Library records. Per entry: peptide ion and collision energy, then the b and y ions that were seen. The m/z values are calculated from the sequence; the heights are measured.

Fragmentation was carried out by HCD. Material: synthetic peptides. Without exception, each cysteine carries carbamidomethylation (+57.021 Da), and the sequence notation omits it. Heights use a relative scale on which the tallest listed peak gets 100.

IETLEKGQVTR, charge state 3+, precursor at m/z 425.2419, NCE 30
175.119	13	y1
243.134	40	b2
276.167	10	y2
344.182	9	b3
344.709	21	y6++
375.235	12	y3
409.230	24	y7++
465.772	32	y8++
503.294	9	y4
516.296	99	y9++
560.315	100	y5
580.817	47	y10++
688.410	64	y6
817.453	72	y7
930.537	10	y8

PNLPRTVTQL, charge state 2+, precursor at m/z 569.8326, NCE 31
132.102	11	y1
212.103	100	b2
260.160	7	y2
325.187	27	b3
440.256	15	b8++
778.457	19	b7
814.478	94	y7
879.505	26	b8
927.562	27	y8
1007.563	13	b9
1041.605	36	y9

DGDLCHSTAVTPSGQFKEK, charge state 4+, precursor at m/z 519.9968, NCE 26
147.113	7	y1
173.056	17	b2
288.083	22	b3
307.499	9	y8+++
341.182	6	y9+++
368.703	1	y6++
401.167	2	b4
412.219	4	y7++
443.672	3	b8++
460.745	100	y8++
479.190	2	b9++
506.263	5	y14+++
511.269	59	y9++
528.724	3	b10++
551.319	4	y4
559.607	31	y15+++
560.803	8	y10++
579.248	5	b11++
596.322	12	y11++
597.302	26	y16+++
635.644	23	y17+++
646.846	2	y12++
654.651	9	y18+++
690.362	5	y13++
698.256	2	b6
736.399	7	y6
758.891	4	y14++
823.431	10	y7
886.336	2	b8
920.484	34	y8
957.373	8	b9
1021.531	3	y9
1056.442	2	b10